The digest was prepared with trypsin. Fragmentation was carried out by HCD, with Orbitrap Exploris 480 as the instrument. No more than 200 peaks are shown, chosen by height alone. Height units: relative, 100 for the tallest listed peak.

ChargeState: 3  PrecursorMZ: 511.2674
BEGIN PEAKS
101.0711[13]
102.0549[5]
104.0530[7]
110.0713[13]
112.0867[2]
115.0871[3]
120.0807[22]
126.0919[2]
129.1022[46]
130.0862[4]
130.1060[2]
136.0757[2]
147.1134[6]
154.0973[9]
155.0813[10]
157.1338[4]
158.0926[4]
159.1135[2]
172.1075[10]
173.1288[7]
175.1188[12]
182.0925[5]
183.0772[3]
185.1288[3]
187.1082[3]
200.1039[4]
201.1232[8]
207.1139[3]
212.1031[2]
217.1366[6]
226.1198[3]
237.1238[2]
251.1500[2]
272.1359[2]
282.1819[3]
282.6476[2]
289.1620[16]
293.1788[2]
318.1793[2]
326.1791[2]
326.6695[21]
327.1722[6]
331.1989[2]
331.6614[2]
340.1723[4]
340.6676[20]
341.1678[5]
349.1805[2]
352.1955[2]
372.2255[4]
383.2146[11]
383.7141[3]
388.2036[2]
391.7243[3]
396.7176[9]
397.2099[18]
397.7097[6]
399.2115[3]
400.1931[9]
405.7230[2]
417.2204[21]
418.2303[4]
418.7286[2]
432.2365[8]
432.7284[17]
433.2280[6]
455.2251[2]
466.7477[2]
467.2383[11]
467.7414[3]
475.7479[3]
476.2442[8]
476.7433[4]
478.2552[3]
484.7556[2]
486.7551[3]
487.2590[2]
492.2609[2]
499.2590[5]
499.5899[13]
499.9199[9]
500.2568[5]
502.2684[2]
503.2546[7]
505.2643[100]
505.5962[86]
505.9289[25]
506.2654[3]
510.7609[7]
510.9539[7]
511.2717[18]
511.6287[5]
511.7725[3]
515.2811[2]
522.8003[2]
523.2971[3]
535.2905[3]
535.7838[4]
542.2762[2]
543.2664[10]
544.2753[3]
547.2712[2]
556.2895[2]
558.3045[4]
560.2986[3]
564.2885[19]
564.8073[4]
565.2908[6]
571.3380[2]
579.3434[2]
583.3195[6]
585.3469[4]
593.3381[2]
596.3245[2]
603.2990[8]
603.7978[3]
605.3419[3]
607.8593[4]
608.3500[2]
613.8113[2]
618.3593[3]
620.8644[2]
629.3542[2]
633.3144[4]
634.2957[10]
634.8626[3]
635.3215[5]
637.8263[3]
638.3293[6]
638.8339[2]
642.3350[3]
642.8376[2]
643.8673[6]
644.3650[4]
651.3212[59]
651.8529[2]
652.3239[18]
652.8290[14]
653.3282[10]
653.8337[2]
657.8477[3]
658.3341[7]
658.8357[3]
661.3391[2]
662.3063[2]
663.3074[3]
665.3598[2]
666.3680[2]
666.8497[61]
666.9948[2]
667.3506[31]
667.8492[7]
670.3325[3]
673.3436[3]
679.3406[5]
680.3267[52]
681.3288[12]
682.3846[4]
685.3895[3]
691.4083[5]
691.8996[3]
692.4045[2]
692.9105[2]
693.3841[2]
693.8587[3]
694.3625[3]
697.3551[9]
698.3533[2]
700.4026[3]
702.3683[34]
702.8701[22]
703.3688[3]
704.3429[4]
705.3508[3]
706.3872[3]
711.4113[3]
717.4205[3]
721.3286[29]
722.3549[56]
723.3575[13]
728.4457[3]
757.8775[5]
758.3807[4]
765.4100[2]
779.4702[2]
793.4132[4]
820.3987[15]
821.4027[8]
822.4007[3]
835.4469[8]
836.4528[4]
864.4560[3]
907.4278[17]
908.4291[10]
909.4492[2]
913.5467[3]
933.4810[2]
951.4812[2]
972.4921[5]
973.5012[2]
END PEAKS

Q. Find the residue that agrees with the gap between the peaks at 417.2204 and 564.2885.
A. The gap amounts to 147.0681; the matching residue is phenylalanine (F) at residue mass 147.0684.

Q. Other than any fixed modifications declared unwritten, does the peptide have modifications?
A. Modifications to report: none.

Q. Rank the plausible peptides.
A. QAGFRHLASFQGGR [high]

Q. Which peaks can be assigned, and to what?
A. 101.0711 [a1] | 110.0713 [imm(H)] | 112.0867 [imm(R-NH3)] | 120.0807 [imm(F)] | 157.1338 [internal LA-CO] | 158.0926 [y1-NH3] | 172.1075 [a2] | 175.1188 [y1] | 182.0925 [b2-H2O] | 183.0772 [b2-NH3] | 185.1288 [internal LA] | 200.1039 [b2] | 251.1500 [internal HL] | 272.1359 [y3-NH3] | 282.6476 [y5 2+] | 289.1620 [y3] | 340.1723 [b6-H2O 2+] | 340.6676 [b6-NH3 2+] | 341.1678 [b6-NH3 2+ iso1] | 349.1805 [b6 2+] | 396.7176 [b7-H2O 2+] | 397.2099 [b7-NH3 2+] | 397.7097 [b7-NH3 2+ iso1] | 399.2115 [y4-H2O] | 400.1931 [y4-NH3] | 405.7230 [b7 2+] | 417.2204 [y4] | 418.2303 [y8 2+] | 418.7286 [y8 2+ iso1] | 432.2365 [b8-H2O 2+] | 432.7284 [b8-NH3 2+] | 433.2280 [b8-NH3 2+ iso1] | 475.7479 [b9-H2O 2+] | 476.2442 [b9-NH3 2+] | 476.7433 [b9-NH3 2+ iso1] | 484.7556 [b9 2+] | 486.7551 [y9 2+] | 487.2590 [y9 2+ iso1] | 505.2643 [parent-H2O 3+] | 505.5962 [parent-H2O 3+ iso1] | 505.9289 [parent-H2O 3+ iso2] | 506.2654 [parent-H2O 3+ iso3] | 542.2762 [b5-H2O] | 543.2664 [b5-NH3] | 547.2712 [y5-NH3] | 556.2895 [y10-NH3 2+] | 560.2986 [b5] | 564.2885 [y5] | 564.8073 [y10 2+] | 565.2908 [y5 iso1] | 613.8113 [b11-NH3 2+] | 633.3144 [y6-H2O] | 634.2957 [y6-NH3] | 638.3293 [y11 2+] | 638.8339 [y11 2+ iso1] | 651.3212 [y6] | 652.3239 [y6 iso1] | 653.3282 [y6 iso2] | 657.8477 [y12-H2O 2+] | 658.3341 [y12-NH3 2+] | 658.8357 [y12-NH3 2+ iso1] | 666.8497 [y12 2+] | 667.3506 [y12 2+ iso1] | 667.8492 [y12 2+ iso2] | 670.3325 [b13-H2O 2+] | 679.3406 [b13 2+] | 680.3267 [b6-NH3] | 681.3288 [b6-NH3 iso1] | 693.8587 [y13-NH3 2+] | 694.3625 [y13-NH3 2+ iso1] | 697.3551 [b6] | 698.3533 [b6 iso1] | 702.3683 [y13 2+] | 702.8701 [y13 2+ iso1] | 703.3688 [y13 2+ iso2] | 704.3429 [y7-H2O] | 705.3508 [y7-H2O iso1] | 722.3549 [y7] | 723.3575 [y7 iso1] | 793.4132 [b7-NH3] | 835.4469 [y8] | 836.4528 [y8 iso1] | 864.4560 [b8-NH3] | 951.4812 [b9-NH3] | 972.4921 [y9] | 973.5012 [y9 iso1]

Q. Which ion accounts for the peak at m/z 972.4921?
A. m/z: 972.4921 | Ion: y9 | Description: the last 9 residues (HLASFQGGR), charge 1+

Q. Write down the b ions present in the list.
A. b2, b5, b6, b7, b9 and b13.

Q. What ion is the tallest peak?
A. The signal at m/z 505.2643 is annotated parent-H2O 3+: the whole peptide after loss of water.